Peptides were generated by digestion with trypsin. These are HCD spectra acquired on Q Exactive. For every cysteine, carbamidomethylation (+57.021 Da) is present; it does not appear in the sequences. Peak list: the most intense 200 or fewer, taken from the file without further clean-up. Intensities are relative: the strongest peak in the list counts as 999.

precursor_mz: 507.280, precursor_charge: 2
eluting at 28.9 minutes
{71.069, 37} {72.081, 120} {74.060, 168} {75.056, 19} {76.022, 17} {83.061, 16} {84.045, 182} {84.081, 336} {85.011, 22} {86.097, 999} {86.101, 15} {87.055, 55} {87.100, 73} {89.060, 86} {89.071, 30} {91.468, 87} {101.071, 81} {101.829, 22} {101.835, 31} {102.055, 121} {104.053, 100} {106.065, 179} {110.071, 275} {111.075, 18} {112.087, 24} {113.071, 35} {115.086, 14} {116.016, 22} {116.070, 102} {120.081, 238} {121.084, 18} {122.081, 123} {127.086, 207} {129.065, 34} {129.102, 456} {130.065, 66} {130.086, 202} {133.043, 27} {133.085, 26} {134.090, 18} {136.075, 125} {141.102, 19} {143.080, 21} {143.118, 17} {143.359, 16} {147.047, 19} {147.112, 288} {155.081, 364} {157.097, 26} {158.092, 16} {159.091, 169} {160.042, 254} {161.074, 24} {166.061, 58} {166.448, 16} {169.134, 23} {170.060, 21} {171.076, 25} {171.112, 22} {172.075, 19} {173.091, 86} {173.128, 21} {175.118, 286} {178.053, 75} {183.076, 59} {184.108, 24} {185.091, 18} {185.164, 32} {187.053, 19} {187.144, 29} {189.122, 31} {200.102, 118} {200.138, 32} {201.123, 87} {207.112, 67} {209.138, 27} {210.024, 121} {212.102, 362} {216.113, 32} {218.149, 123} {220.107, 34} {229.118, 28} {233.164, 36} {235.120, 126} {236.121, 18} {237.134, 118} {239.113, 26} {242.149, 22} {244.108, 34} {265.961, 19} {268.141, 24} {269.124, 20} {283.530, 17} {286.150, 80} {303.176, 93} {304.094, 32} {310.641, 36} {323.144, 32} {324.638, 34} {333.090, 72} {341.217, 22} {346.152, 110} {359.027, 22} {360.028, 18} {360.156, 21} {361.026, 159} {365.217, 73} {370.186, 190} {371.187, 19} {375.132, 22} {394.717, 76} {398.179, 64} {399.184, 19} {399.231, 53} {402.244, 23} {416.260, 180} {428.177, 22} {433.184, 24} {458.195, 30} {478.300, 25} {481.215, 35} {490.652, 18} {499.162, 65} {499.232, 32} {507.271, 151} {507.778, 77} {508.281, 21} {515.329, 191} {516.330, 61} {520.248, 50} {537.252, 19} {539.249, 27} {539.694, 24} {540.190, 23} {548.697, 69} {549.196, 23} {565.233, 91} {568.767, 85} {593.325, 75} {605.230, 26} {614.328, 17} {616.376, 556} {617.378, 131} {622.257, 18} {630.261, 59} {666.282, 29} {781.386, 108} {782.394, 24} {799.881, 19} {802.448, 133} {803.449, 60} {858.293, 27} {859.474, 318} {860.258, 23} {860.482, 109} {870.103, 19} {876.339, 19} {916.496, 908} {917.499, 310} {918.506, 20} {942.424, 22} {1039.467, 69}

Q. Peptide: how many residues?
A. Peptide length = 9 residues.

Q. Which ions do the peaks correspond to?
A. [(175.118, "y1 +R"), (303.176, "y2 +Q"), (416.260, "y3 +I"), (515.329, "y4 +V"), (616.376, "y5 +T"), (802.448, "y6 +W"), (859.474, "y7 +G"), (916.496, "y8 +G"), (155.081, "b2 +PG"), (212.102, "b3 +G"), (398.179, "b4 +W"), (499.232, "b5 +T"), (158.092, "y1-NH3"), (286.150, "y2-NH3"), (399.231, "y3-NH3"), (481.215, "b5-H2O"), (127.086, "a2"), (184.108, "a3"), (370.186, "a4"), (173.128, "internal TV-CO"), (201.123, "internal TV"), (216.113, "internal GW-CO"), (242.149, "internal IQ"), (244.108, "internal GW"), (341.217, "internal VIQ"), (72.081, "immonium V"), (74.060, "immonium T"), (84.045, "immonium Q-NH3"), (86.097, "immonium L/I"), (101.071, "immonium Q"), (112.087, "immonium R-NH3"), (159.091, "immonium W"), (87.100, "immonium L/I isotope"), (371.187, "a4 isotope"), (399.184, "b4 isotope"), (516.330, "y4 isotope"), (617.378, "y5 isotope"), (803.449, "y6 isotope"), (860.482, "y7 isotope"), (917.499, "y8 isotope"), (918.506, "y8 2nd isotope")]

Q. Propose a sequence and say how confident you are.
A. PGGWTVIQR
Match probability: 0.99
Lower-ranked matches: -

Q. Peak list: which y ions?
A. y1, y2, y3, y4, y5, y6, y7 and y8.

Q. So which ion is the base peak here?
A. m/z 86.097: immonium L/I, the immonium ion of leucine or isoleucine.